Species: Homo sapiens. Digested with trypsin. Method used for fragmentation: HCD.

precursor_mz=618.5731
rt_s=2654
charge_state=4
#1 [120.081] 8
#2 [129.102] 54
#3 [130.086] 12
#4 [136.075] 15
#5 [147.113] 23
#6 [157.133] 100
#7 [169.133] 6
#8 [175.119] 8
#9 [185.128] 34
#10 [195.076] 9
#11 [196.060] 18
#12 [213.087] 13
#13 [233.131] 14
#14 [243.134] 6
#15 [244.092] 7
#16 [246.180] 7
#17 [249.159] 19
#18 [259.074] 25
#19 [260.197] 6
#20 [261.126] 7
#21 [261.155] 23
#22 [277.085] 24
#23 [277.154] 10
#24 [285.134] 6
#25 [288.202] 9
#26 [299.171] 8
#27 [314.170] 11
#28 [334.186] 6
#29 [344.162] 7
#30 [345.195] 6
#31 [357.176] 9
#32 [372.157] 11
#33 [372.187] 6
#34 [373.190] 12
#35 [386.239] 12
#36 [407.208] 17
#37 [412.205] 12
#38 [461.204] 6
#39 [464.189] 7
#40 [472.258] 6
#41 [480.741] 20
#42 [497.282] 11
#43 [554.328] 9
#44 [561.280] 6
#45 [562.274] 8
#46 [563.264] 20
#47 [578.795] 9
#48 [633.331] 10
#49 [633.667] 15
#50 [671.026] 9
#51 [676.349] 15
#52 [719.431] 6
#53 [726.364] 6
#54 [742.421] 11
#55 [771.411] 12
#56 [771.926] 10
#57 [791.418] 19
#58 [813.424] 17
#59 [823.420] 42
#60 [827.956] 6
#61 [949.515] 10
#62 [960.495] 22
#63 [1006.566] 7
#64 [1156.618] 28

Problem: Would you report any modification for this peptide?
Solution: Yes. Reportable: oxidation on M4.

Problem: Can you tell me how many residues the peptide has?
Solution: Peptide length = 23 residues.

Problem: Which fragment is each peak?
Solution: {"y1+": 147.113, "y2+": 261.155, "y4+": 497.282, "y7++": 412.205, "y8++": 480.741, "y10++": 578.795, "y14++": 771.411, "y15++": 827.956, "y18+++": 633.331, "y19+++": 671.026, "b2+": 185.128, "b3+": 314.170, "b4+": 461.204, "y1-H2O+": 129.102, "y1-NH3+": 130.086, "a2+": 157.133, "internal-GGE": 244.092, "internal-PVH": 334.186, "internal-LGGE": 357.176, "internal-LGSK": 386.239, "internal-HPND": 464.189, "y18+++ isotope": 633.667}

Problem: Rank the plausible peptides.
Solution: AIEM[Oxidation]LGGELGSKIPVHPNDHVNK
How sure: very high, 99%
Not ruled out: n/a

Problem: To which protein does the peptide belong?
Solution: Fumarate hydratase, mitochondrial (FH, P07954), residues 161 to 183.

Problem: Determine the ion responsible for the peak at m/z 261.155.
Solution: Peak m/z 261.155 -> y2+: the last 2 residues (NK), charge 1+.